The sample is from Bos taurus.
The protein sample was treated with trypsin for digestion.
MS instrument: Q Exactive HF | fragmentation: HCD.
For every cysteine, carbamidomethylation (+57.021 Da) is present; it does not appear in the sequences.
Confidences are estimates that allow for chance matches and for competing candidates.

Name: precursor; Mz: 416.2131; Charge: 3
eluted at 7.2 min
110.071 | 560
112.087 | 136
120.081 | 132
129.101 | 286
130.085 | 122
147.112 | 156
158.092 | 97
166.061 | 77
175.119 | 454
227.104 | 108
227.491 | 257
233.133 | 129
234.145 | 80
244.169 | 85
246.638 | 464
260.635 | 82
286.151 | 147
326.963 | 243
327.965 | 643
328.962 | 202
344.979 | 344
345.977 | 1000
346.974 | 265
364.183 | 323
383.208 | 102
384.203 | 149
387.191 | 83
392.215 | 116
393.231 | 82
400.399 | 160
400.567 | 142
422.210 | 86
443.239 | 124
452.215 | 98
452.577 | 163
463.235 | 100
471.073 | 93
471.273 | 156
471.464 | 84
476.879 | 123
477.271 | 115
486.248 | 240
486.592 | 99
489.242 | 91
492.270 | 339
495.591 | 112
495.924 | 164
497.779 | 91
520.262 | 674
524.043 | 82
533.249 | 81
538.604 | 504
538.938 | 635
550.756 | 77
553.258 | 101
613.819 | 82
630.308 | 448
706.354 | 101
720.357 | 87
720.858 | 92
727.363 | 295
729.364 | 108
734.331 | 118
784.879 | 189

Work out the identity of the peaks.
147.112 = y1 +K, 533.249 = y4 +EQE, 630.308 = y5 +P, 727.363 = y6 +P, 364.183 = y6++, 286.151 = b2 +RE, 383.208 = b3 +P, 520.262 = b4 +H, 260.635 = b4++, 422.210 = b7++ +PPE, 550.756 = b9++ +QE, 129.101 = y1-H2O, 130.085 = y1-NH3, 387.191 = y3-NH3, 492.270 = a4, 452.215 = internal-PPEQ, 110.071 = H immonium, 112.087 = R-NH3 immonium

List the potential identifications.
REPHPPEQEK
Assignment confidence: 99%

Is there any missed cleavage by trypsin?
1, located after R1.

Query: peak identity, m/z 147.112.
mz=147.112; ion=y1; description=the last residue (K), charge 1+